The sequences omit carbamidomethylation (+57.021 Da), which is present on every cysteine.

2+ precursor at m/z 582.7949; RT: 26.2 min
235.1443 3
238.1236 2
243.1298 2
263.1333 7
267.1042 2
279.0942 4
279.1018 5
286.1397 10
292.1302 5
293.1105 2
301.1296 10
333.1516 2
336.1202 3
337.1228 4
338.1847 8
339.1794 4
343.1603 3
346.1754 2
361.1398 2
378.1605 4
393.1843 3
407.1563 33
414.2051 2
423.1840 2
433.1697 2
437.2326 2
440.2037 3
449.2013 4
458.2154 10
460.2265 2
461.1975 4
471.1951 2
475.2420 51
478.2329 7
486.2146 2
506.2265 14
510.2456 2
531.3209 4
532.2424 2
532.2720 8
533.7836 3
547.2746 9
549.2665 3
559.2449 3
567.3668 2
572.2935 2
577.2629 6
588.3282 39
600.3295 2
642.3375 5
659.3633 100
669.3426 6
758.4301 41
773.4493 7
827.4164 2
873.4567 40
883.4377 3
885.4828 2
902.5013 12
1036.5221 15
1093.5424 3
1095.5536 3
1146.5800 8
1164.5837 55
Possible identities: {"AGYDVAIHYR": "high"}
Modifications: none; Mass error: +2.5 ppm; Backbone bonds with an ion: 8 of 9; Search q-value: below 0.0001; Taxon: Caulobacter vibrioides; Order taken from the database: Y9-R10
Fragment ions: {"y2": 338.18, "y3": 475.24, "y4": 588.33, "y5": 659.36, "y6": 758.43, "y7": 873.46, "y7^2": 437.23, "y8": 1036.52, "y9": 1093.54, "y9^2": 547.27, "b3": 292.13, "b4": 407.16, "b5": 506.23, "b6": 577.26, "b8": 827.42, "b8^2": 414.21, "y3-17": 458.22, "y5-17": 642.34, "y8-17^2": 510.25, "b6-18": 559.24, "a5": 478.23, "a6": 549.27, "prec": 1164.58, "int DVA": 286.14, "int HY": 301.13, "int GYD": 336.12, "int YDVA": 449.20}

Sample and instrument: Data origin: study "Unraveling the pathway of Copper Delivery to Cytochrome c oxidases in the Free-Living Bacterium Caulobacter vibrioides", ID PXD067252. Species: Caulobacter vibrioides NA1000. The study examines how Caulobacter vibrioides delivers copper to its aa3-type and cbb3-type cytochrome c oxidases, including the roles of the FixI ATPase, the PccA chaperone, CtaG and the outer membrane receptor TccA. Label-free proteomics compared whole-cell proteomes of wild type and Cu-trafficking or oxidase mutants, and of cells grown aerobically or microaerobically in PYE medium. Sample conditions: strain: NA1000; material: whole cells. Protein digestion was performed with trypsin. The mass spectrometer was timsTOF Pro.